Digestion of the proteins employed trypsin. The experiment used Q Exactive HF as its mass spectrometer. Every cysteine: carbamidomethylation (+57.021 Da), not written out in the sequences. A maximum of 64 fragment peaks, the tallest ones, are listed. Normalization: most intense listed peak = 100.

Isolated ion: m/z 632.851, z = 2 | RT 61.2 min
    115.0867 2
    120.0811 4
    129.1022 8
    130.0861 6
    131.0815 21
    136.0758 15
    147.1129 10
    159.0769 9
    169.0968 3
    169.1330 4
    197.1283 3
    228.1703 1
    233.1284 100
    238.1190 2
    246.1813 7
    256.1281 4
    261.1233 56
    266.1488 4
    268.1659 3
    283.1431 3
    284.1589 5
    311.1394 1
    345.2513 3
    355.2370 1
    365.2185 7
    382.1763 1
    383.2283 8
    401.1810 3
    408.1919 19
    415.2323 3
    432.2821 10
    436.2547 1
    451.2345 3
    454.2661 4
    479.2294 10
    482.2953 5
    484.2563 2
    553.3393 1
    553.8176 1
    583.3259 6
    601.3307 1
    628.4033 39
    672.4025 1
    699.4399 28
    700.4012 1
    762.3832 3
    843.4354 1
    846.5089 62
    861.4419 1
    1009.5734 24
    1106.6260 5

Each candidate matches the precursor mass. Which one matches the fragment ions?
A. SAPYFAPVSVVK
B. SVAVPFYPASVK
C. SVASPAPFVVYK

A
Compare the matched b and y ions: 12 for A, 5 for B and 1 for C.

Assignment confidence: 0.99
Peak annotations: F immonium (120.0811) | y1-H2O (129.1022) | y1-NH3 (130.0861) | a2 (131.0815) | Y immonium (136.0758) | y1 (147.1129) | b2 (159.0769) | AP internal (169.0968) | PV-CO internal (169.1330) | PV internal (197.1283) | y2-H2O (228.1703) | PY-CO internal (233.1284) | b3-H2O (238.1190) | y2 (246.1813) | b3 (256.1281) | PY internal (261.1233) | PVS-H2O internal (266.1488) | APV internal (268.1659) | YF-CO internal (283.1431) | PVS internal (284.1589) | YF internal (311.1394) | y3 (345.2513) | YFA internal (382.1763) | PVSV internal (383.2283) | b4-H2O (401.1810) | PYF internal (408.1919) | FAPV internal (415.2323) | y4 (432.2821) | APYF internal (479.2294) | PVSVV internal (482.2953) | y10++ (553.8176) | y6 (628.4033) | y7 (699.4399) | y8 (846.5089) | y9 (1009.5734) | y10 (1106.6260)